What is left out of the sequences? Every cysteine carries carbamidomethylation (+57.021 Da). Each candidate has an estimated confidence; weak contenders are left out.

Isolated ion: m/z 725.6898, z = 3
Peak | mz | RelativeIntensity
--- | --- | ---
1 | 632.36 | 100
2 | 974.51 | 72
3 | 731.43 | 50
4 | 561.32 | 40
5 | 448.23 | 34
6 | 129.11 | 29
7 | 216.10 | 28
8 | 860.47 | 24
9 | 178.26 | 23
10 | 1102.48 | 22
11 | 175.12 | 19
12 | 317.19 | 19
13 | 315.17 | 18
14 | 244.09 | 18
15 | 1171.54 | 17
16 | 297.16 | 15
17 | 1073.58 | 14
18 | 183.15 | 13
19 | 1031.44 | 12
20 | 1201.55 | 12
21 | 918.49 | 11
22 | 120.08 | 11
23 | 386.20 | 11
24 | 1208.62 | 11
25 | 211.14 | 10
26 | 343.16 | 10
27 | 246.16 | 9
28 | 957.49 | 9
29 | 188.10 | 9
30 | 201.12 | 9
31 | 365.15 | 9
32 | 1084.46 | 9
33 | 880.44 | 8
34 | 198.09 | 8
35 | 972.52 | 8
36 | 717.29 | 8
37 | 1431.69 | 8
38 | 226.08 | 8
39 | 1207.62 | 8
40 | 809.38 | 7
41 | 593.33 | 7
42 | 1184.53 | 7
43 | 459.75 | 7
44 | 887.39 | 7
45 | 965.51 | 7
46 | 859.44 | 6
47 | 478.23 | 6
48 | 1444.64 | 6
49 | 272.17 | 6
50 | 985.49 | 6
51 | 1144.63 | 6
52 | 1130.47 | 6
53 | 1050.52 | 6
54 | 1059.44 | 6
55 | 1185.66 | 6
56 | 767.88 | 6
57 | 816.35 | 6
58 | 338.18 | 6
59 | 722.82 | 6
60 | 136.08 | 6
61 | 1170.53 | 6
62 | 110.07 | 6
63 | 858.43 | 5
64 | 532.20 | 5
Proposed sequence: NTVAGGPFGDDAVNEVALMAAR, very high
Modifications: none; Calculated monoisotopic mass: 2174.0426 Da; Explained intensity: 69%; Backbone bonds with an ion: 15 of 21; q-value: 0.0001; Source protein: Glycosyltransferase protein (pssF, Q2K5A0); Location: 261-282; Neutral mass: 2174.048 Da; Order not shown by the fragments: N1-T2, G5-F8, G9-D11
Interpreted peaks:
175.12,y1
246.16,y2
317.19,y3
448.23,y4
561.32,y5
632.36,y6
731.43,y7
860.47,y8
974.51,y9
1073.58,y10
1144.63,y11
1431.69,y14
216.10,b2
315.17,b3
386.20,b4
1031.44,b11
1102.48,b12
1201.55,b13
1444.64,b15
957.49,y9-NH3
198.09,b2-H2O
297.16,b3-H2O
1084.46,b12-H2O
1184.53,b13-NH3
188.10,a2
201.12,int(TV)
226.08,int(NE-H2O)
244.09,int(NE)
343.16,int(VNE)
532.20,int(PFGDD)
120.08,immonium F

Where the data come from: The analysed material came from Rhizobium etli CFN 42. Sample conditions: strain: CFN42; material: free-living cells; setting: free-living culture; time: 6 h growth; medium: minimal medium with ammonium chloride and succinate. Cleaved with trypsin. Acquisition details: instrument LTQ, fragmentation HCD.